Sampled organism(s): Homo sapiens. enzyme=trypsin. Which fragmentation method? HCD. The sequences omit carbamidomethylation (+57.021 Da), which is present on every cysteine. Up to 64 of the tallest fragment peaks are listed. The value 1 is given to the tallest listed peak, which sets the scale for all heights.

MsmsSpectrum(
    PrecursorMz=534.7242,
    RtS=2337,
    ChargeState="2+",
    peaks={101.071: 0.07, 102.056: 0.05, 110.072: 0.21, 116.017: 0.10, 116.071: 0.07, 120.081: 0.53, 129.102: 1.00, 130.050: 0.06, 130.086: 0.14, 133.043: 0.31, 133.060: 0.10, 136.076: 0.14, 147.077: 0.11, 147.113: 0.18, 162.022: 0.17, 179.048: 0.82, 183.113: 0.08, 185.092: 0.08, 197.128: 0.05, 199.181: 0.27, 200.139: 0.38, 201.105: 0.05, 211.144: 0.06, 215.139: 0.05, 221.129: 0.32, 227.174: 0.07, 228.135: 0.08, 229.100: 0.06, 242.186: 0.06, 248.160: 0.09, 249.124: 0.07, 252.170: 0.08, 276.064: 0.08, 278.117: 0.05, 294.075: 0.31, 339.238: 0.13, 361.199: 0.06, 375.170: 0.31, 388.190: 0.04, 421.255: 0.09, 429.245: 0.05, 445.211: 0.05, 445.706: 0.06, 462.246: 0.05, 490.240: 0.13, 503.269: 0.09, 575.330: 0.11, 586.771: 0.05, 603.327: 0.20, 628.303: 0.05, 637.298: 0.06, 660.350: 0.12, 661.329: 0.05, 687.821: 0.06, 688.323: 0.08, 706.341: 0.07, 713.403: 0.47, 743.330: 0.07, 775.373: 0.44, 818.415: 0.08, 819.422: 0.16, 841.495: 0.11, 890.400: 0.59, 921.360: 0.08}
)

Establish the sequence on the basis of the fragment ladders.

The precursor has m/z 534.7242 and charge 2+, which gives a neutral mass of 1067.434 Da.

The b series is read from the N-terminus and starts from a proton (1.007):
b? 361.199: +360.192 = residues not identified by this step
b? 490.240: +129.041 = E
b? 603.327: +113.087 = L/I
b? 660.350: +57.023 = G
b? 775.373: +115.023 = D
b? 890.400: +115.027 = D
Last b ion to MH+ minus water: 160.03 = C(+57.02)

Reading, N- to C-terminus: <360.192>ELGDDC (unresolved stretches are given as masses). Leu and Ile weigh the same, so both are written L.

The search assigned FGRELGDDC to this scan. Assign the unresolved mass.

360.192 = FGR (calculated 360.191)
The peptide's calculated mass is 1067.434 Da.

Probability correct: 99%
Peak assignments:
mz,ion
179.05,y1
294.08,y2
361.20,b3
490.24,b4
603.33,b5
660.35,b6
775.37,b7
388.19,b7(2+)
890.40,b8
445.71,b8(2+)
276.06,y2-H2O
462.25,a4
575.33,a5
102.06,immonium E
120.08,immonium F
133.04,immonium C(cam)